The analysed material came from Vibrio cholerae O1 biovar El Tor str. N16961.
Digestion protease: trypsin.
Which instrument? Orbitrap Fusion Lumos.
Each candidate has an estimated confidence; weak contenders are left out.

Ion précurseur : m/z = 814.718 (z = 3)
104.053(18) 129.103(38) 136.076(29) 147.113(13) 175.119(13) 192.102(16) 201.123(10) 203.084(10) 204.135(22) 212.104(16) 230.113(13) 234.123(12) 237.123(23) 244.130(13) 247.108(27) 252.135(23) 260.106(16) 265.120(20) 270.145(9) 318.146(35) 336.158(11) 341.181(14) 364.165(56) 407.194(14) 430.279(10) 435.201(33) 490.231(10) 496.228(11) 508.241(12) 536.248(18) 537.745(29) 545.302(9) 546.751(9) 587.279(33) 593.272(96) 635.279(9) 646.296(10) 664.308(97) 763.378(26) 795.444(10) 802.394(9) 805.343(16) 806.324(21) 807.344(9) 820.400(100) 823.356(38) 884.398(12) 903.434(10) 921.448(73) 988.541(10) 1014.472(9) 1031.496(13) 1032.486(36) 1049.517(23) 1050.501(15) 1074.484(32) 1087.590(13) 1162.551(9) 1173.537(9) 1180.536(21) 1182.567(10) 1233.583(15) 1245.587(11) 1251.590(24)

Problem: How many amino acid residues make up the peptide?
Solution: It has 25 residues.

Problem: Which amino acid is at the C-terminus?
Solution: K (lysine).

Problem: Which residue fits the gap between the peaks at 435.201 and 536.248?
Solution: Peak-to-peak difference 101.047; matches threonine (T), residue mass 101.048.

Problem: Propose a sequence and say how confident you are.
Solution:
1) YTAATSNNPATVAMQTGVAGTAC(cam)GK (99%)

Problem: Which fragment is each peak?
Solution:
147.11,y1
204.14,y2
364.17,y3
435.20,y4
536.25,y5
593.27,y6
664.31,y7
763.38,y8
820.40,y9
921.45,y10
1049.52,y11
1180.54,y12
1251.59,y13
265.12,b2
336.16,b3
407.19,b4
508.24,b5
823.36,b8
129.10,y1-18
646.30,y7-18
802.39,y9-18
903.43,y10-18
1031.50,y11-18
1032.49,y11-17
1162.55,y12-18
1233.58,y13-18
247.11,b2-18
318.15,b3-18
490.23,b5-18
805.34,b8-18
806.32,b8-17
1074.48,b11-18
1173.54,b12-18
1245.59,b13-17
237.12,a2
201.12,int. TV
203.08,int. AM
212.10,int. NP
230.11,int. QT
244.13,int. TAA
252.14,int. PAT-18
260.11,int. MQ
270.15,int. PAT
104.05,imm. M
136.08,imm. Y

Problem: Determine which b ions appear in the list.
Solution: b2, b3, b4, b5 and b8.

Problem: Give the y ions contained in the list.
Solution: y1, y2, y3, y4, y5, y6, y7, y8, y9, y10, y11, y12 and y13.